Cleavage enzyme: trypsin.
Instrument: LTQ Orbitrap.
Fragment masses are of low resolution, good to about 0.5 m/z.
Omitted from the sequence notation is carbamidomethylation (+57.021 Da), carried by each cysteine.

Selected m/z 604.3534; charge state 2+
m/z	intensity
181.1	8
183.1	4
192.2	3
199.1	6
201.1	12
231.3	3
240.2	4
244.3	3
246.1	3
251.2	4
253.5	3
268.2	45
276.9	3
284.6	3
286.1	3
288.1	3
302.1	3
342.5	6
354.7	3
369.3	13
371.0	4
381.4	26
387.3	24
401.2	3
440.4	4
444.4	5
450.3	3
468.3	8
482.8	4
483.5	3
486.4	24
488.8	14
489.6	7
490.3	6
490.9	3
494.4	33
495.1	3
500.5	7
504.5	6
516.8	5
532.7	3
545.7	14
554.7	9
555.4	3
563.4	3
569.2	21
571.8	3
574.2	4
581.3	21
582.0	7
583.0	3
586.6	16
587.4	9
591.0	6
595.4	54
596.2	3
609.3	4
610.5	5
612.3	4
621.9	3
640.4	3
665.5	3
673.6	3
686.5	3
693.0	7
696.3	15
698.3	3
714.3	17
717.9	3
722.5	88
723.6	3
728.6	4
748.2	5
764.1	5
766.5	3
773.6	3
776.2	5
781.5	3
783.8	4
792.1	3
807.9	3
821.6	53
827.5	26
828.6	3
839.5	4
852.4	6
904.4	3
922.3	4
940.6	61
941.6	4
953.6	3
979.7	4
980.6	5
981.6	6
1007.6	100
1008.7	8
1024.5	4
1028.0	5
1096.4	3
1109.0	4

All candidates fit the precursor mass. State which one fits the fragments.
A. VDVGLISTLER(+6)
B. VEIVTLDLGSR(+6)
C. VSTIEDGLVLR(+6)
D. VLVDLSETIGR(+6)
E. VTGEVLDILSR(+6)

(E)
Counting the matched b and y ions gives 5 for A, 10 for B, 8 for C, 6 for D and 18 for E.

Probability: 0.99
Peaks accounted for:
  1007.6 y_9+
  722.5 y_6+
  940.6 b_9+
  595.4 precursor-H2O++
  821.6 y_7+
  268.2 y_2+
  494.4 y_4+
  381.4 y_3+
  827.5 b_8+
  387.3 b_4+
  486.4 b_5+
  581.3 b_6-H2O+
  714.3 b_7+
  696.3 b_7-H2O+
  369.3 b_4-H2O+
  201.1 b_2+
  181.1 y_1+
  1008.7 y_9+ isotope
  468.3 b_5-H2O+
  941.6 b_9+ isotope
  609.3 y_5+
  240.2 b_3-H2O+
  251.2 y_2-NH3+
  723.6 y_6+ isotope
  828.6 b_8+ isotope